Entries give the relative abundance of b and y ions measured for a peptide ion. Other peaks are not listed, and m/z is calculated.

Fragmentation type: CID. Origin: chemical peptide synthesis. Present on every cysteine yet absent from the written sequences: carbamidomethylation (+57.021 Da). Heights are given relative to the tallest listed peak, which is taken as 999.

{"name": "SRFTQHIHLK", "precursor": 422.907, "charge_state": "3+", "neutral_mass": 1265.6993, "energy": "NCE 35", "mzs": [130.602,147.113,244.140,246.632,260.197,310.661,324.203,379.191,388.232,391.209,397.256,435.733,438.756,492.257,504.262,510.340,512.290,560.804,590.341,620.315,647.399,757.374,870.458], "intensities": [60,110,30,30,110,20,160,410,30,60,200,110,10,110,999,290,50,380,10,230,170,80,140], "annotation": ["y2++","y1","b2","b4++","y2","b5++","y5++","b6++","y6++","b3","y3","b7++","y7++","b4","b8++","y4","y8++","b9++","y9++","b5","y5","b6","b7"]}

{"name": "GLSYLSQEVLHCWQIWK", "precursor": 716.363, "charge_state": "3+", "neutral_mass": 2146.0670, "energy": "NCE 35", "mzs": [258.145,333.192,421.208,446.276,529.255,534.292,574.335,585.797,614.322,621.324,635.332,694.337,699.853,763.882,787.377,807.398,851.406,863.940,878.425,907.948,920.445,945.472,988.988,1000.988,1090.578], "intensities": [20,20,20,10,70,70,10,40,10,30,40,20,60,110,10,769,40,639,10,60,20,350,999,50,20], "annotation": ["b3","y2","b4","y3","y7++","b5","y4","y8++","b11++","b6","y9++","b12++","y10++","y11++","b13++","y12++","b14++","y13++","b8","b15++","y6","y14++","y15++","b16++","b10"]}

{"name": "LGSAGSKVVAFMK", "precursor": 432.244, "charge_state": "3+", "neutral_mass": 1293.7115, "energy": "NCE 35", "mzs": [171.113,347.701,350.703,386.203,400.237,411.749,425.222,455.265,473.235,483.776,496.259,519.294,562.810,591.321,595.327,601.330,694.396,700.399], "intensities": [50,20,20,20,10,20,50,20,10,120,70,70,579,999,60,10,20,20], "annotation": ["b2","y6++","b8++","b5","b9++","y7++","y3","y8++","b6","y9++","y4","y10++","y11++","y12++","y5","b7","y6","b8"]}

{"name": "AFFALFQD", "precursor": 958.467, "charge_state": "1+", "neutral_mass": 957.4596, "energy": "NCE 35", "mzs": [366.181,409.172,437.218,522.256,550.302,593.293,697.371,740.361,825.429,887.430], "intensities": [20,40,100,150,450,60,999,130,569,20], "annotation": ["b3","y3","b4","y4","b5","y5","b6","y6","b7","y7"]}

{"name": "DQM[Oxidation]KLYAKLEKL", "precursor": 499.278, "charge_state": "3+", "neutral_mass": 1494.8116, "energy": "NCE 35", "mzs": [244.093,260.197,315.713,351.231,389.239,391.128,432.763,489.305,502.324,519.223,553.353,554.297,618.818,626.870,630.419,632.307,682.866,701.456,795.371,864.519,866.408,977.603], "intensities": [111,89,44,67,67,67,111,89,155,44,200,89,133,333,133,133,999,155,67,89,89,22], "annotation": ["b2","y2","y5++","y6++","y3","b3","y7++","y8++","y4","b4","y9++","b9++","b10++","y10++","y5","b5","b11++","y6","b6","y7","b7","y8"]}

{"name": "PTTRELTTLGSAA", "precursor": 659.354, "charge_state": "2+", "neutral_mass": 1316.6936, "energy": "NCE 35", "mzs": [248.124,305.146,400.219,418.230,450.743,456.257,507.285,519.277,535.796,579.312,585.299,614.830,620.325,698.383,733.409,799.431,900.479,1013.563,1070.584,1119.600,1157.616], "intensities": [38,154,77,173,77,58,154,211,269,711,96,922,192,500,19,423,442,999,230,58,135], "annotation": ["y3","y4","b7++","y5","b8++","b4","b9++","y6","b10++","b11++","b5","b12++","y7","b6","y8","b7","b8","b9","b10","y11","b11"]}

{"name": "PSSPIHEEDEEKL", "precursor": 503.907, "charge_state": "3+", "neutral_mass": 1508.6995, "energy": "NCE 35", "mzs": [185.092,260.197,272.124,310.164,317.158,369.177,374.685,389.239,439.206,446.201,482.261,496.720,514.730,518.282,561.241,571.272,619.320,619.799,625.762,633.309,663.315,689.810,706.831,748.362,762.352,877.405,891.394,992.432,1028.453,1121.475,1250.517], "intensities": [100,70,50,190,10,20,140,260,120,50,250,140,110,80,270,50,310,180,350,110,879,280,999,30,110,30,160,20,50,20,40], "annotation": ["b2","y2","b3","b6++","y5++","b4","b7++","y3","b8++","y7++","b5","b9++","y8++","y4","b10++","y9++","b6","y10++","b11++","y5","y11++","b12++","y12++","b7","y6","b8","y7","b9","y8","b10","b11"]}

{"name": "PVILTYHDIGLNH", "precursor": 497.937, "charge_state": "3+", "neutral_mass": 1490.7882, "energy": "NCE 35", "mzs": [156.077,197.128,270.120,310.213,383.204,403.201,412.737,423.297,440.225,470.250,484.733,524.344,526.792,535.257,553.309,555.303,591.799,611.845,648.341,668.336,687.408,697.875,805.395,968.458,1069.506], "intensities": [30,200,30,80,20,80,70,40,100,130,330,10,70,230,90,30,280,20,999,160,30,300,30,20,20], "annotation": ["y1","b2","y2","b3","y3","y7++","b7++","b4","y4","b8++","y8++","b5","b9++","y9++","y5","b10++","y10++","b11++","y11++","y6","b6","y12++","y7","y8","y9"]}

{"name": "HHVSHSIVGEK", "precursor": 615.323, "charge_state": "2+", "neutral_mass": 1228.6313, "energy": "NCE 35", "mzs": [275.125,276.155,333.177,374.194,432.245,449.238,461.226,477.749,542.270,545.329,546.793,598.284,632.361,769.420,798.401,856.452,897.469,954.490,955.521,1083.533,1092.580], "intensities": [250,50,70,50,60,40,20,40,110,20,999,350,120,40,60,320,70,30,549,50,30], "annotation": ["b2","y2","y3","b3","y4","b8++","b4","b9++","b10++","y5","y10++","b5","y6","y7","b7","y8","b8","b9","y9","b10","y10"]}

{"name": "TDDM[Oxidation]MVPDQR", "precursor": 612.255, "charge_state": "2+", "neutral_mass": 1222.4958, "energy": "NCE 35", "mzs": [303.178,418.204,479.144,504.218,515.257,709.253,745.366,892.402,921.333,1007.428,1049.391], "intensities": [120,10,30,30,999,569,50,10,40,10,10], "annotation": ["y2","y3","b4","y8++","y4","b6","y6","y7","b8","y8","b9"]}